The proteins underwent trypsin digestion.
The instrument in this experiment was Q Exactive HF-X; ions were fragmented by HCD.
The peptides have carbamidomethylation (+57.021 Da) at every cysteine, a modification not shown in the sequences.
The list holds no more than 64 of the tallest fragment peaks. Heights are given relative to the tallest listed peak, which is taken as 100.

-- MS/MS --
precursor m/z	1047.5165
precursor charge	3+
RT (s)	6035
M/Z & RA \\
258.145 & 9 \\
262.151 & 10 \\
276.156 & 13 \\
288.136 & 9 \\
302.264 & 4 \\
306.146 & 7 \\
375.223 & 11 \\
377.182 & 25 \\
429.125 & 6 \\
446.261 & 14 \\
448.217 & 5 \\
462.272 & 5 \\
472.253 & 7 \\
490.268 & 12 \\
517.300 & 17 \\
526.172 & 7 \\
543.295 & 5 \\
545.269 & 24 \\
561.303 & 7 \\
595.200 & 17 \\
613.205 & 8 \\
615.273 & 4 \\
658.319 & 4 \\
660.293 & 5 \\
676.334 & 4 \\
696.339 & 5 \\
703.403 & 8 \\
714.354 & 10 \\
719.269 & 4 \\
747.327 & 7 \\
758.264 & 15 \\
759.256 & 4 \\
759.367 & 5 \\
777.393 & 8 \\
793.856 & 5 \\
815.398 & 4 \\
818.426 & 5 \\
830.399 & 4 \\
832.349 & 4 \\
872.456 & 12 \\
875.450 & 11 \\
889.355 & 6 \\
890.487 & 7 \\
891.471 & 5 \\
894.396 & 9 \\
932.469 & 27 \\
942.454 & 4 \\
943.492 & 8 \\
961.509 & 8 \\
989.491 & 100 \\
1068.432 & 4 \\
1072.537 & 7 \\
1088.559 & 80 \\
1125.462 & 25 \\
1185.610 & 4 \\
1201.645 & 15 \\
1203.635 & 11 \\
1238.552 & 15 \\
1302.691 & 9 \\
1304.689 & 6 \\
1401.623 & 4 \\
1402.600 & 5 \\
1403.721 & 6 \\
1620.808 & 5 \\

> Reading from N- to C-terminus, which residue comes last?
Lysine [K].

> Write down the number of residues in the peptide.
Length: 32 residues.

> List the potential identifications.
GTFAIADTLAEITSEGCTTIVGGGDSVAAVEK
Estimated confidence: 0.99

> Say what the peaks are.
m/z 258.145: y2-18
m/z 276.156: y2
m/z 288.136: b3-18
m/z 306.146: b3
m/z 375.223: y3
m/z 377.182: b4
m/z 446.261: y4
m/z 462.272: a5
m/z 472.253: b5-18
m/z 490.268: b5
m/z 517.300: y5
m/z 543.295: b6-18
m/z 561.303: b6
m/z 658.319: b7-18
m/z 676.334: b7
m/z 703.403: y7
m/z 759.367: b8-18
m/z 818.426: y8
m/z 872.456: b9-18
m/z 875.450: y9
m/z 932.469: y10
m/z 943.492: b10-18
m/z 961.509: b10
m/z 989.491: y11
m/z 1072.537: b11-18
m/z 1088.559: y12
m/z 1185.610: b12-18
m/z 1201.645: y13
m/z 1203.635: b12
m/z 1302.691: y14
m/z 1304.689: b13
m/z 1620.808: y17

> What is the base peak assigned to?
The annotation at m/z 989.491 is y11, which stands for the last 11 residues (GGGDSVAAVEK), charge 1+.

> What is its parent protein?
Phosphoglycerate kinase (Esi_0151_0005, D8LFP9), residues 378 to 409.

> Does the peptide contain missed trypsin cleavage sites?
No missed sites.